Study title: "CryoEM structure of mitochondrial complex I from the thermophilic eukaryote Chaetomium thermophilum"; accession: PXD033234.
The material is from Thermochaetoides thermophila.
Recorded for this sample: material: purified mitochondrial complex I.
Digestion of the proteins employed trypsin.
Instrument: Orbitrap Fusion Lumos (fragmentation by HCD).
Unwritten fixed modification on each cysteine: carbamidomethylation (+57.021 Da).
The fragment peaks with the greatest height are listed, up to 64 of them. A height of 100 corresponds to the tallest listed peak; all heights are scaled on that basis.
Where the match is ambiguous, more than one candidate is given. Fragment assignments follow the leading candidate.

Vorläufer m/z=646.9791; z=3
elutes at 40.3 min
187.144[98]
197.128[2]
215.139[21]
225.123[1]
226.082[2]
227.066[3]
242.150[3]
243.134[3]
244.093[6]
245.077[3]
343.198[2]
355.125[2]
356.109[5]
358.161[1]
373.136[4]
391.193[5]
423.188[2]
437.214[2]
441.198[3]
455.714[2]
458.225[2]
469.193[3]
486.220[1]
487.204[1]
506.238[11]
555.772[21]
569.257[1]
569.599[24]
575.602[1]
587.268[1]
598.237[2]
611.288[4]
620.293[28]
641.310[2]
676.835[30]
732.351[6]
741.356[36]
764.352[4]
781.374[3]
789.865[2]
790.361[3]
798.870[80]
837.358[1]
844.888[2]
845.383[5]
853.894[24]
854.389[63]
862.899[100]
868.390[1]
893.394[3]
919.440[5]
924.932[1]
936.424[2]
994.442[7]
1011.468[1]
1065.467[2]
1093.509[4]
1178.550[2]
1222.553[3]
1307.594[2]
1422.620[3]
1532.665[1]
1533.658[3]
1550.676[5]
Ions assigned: 437.214 -> y3, 781.374 -> y6, 391.193 -> y6(2+), 455.714 -> y7(2+), 1011.468 -> y8, 506.238 -> y8(2+), 555.772 -> y9(2+), 620.293 -> y10(2+), 676.835 -> y11(2+), 741.356 -> y12(2+), 798.870 -> y13(2+), 862.899 -> y14(2+), 575.602 -> y14(3+), 919.440 -> y15(2+), 215.139 -> b2, 343.198 -> b3, 458.225 -> b4, 587.268 -> b5, 764.352 -> y6-NH3, 893.394 -> y7-NH3, 994.442 -> y8-NH3, 1093.509 -> y9-NH3, 1222.553 -> y10-NH3, 611.288 -> y10-H2O(2+), 732.351 -> y12-H2O(2+), 789.865 -> y13-H2O(2+), 790.361 -> y13-NH3(2+), 853.894 -> y14-H2O(2+), 854.389 -> y14-NH3(2+), 197.128 -> b2-H2O, 441.198 -> b4-NH3, 569.257 -> b5-H2O, 187.144 -> a2, 641.310 -> prec-NH3(3+), 225.123 -> int. EL-H2O, 227.066 -> int. DE-H2O, 242.150 -> int. LQ, 243.134 -> int. EL, 244.093 -> int. QD, 245.077 -> int. DE, 355.125 -> int. QDE-H2O, 358.161 -> int. DEL, 373.136 -> int. QDE, 486.220 -> int. LQDE, 487.204 -> int. DELE
Likeliest peptide: TLQDELEVTEGMRFDR (99%)
PTMs: none
Intensity explained: 90%
Cleavages seen: 11 of 15
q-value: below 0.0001
Protein's organism: Chaetomium thermophilum
Observed mass: 1937.915 Da
Residues whose order the peaks leave open: G11-R13, F14-R16